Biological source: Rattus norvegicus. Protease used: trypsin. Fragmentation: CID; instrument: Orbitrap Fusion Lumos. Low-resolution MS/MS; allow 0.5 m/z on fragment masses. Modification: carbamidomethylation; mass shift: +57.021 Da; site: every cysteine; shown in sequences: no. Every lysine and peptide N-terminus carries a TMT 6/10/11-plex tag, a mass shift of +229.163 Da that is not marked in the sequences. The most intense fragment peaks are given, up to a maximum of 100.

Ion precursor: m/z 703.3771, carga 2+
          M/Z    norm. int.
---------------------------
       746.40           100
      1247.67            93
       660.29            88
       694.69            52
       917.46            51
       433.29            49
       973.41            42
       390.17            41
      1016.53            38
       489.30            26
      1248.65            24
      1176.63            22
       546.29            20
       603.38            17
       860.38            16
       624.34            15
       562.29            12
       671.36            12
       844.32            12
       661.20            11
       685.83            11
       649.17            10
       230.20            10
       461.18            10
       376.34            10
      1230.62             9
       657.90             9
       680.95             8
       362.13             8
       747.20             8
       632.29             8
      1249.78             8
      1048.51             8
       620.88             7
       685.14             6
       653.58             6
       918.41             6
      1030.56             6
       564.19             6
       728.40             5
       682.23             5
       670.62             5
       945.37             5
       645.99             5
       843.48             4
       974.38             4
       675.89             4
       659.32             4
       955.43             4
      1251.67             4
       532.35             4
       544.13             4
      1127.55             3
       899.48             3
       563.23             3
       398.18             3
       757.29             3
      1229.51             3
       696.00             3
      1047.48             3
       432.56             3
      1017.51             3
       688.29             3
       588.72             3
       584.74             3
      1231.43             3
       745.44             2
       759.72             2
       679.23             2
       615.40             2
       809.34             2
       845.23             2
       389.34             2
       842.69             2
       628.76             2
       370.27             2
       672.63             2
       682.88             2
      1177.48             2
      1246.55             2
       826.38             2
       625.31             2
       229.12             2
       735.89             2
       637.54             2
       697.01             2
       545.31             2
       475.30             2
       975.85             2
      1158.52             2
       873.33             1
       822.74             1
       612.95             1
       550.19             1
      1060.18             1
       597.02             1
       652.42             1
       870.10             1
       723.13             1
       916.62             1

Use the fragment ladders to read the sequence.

The precursor appears at m/z 703.3771 with charge 2+; its neutral mass is 1404.740 Da.

We read the y series from the C-terminus, starting from water plus a proton (19.018):
y1 376.34: +357.32 = K(+229.16)
y2 433.29: +56.95 = G
y3 562.29: +129.00 = E
y5 746.40: +184.11 = possibly A + L/I, or P + S
y6 860.38: +113.98 = N
y7 917.46: +57.08 = G
y8 1016.53: +99.07 = V
Whole peptide (MH+) minus the last y ion: 389.22 = C(+57.02) with the terminal +229.16

b ions, from the N-terminus, starting at a proton (1.007):
b1 390.17: +389.16 = C(+57.02) with the terminal +229.16
b2 489.30: +99.13 = V
b3 546.29: +56.99 = G
b4 660.29: +114.00 = N
b5 757.29: +97.00 = P
b6 844.32: +87.03 = S
b7 973.41: +129.09 = E
b8 1030.56: +57.15 = G
The last b ion falls 357.18 short of MH+ minus water, which corresponds to K(+229.16)

The sequence assigned to this spectrum is CVGNPSEGK, and its computed mass is 1404.744 Da.

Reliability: 0.99
Ions assigned: 362.13 (a1+) | 376.34 (y1+) | 390.17 (b1+) | 433.29 (y2+) | 461.18 (a2+) | 489.30 (b2+) | 546.29 (b3+) | 562.29 (y3+) | 563.23 (y3+ isotope) | 660.29 (b4+) | 661.20 (b4+ isotope) | 694.69 (p-H2O++) | 728.40 (y5-H2O+) | 746.40 (y5+) | 757.29 (b5+) | 843.48 (y6-NH3+) | 844.32 (b6+) | 845.23 (b6+ isotope) | 860.38 (y6+) | 899.48 (y7-H2O+) | 917.46 (y7+) | 918.41 (y7+ isotope) | 955.43 (b7-H2O+) | 973.41 (b7+) | 974.38 (b7+ isotope) | 1016.53 (y8+) | 1017.51 (y8+ isotope) | 1030.56 (b8+)